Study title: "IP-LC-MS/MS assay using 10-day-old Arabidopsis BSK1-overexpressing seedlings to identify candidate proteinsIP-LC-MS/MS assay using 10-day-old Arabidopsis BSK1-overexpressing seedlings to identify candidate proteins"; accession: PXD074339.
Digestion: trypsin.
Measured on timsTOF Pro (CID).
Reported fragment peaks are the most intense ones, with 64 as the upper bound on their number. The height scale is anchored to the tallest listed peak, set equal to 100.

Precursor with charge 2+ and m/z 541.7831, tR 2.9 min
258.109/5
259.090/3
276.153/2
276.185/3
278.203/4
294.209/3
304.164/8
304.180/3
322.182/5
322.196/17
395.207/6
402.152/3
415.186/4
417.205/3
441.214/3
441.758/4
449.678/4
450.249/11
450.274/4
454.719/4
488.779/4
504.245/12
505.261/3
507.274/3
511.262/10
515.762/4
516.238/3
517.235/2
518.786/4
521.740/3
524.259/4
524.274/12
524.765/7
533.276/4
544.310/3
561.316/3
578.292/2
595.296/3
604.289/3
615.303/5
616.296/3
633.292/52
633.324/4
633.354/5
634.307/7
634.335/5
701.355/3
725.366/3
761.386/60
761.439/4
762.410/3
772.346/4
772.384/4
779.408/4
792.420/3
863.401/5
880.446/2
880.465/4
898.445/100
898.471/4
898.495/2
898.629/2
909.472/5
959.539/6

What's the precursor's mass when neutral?
1081.552 Da; that is (m/z − 1.00728) times 2.

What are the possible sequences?
AIHKEAEER
Estimated confidence: confident

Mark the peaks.
304.16: y2 | 304.18: b3-H2O | 322.20: b3 | 395.21: internal-HKE | 441.21: y7-NH3 2+ | 504.25: y4 | 533.28: precursor-NH3 2+ | 561.32: b5-H2O | 633.29: y5 | 761.39: y6 | 779.41: b7 | 880.45: y7-H2O | 898.45: y7

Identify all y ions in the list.
y2, y4, y5, y6 and y7.

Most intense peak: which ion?
What appears at m/z 898.445 is y7, namely the last 7 residues (HKEAEER), charge 1+.

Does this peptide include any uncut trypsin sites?
Missed cleavages: 1; C-terminal to K4.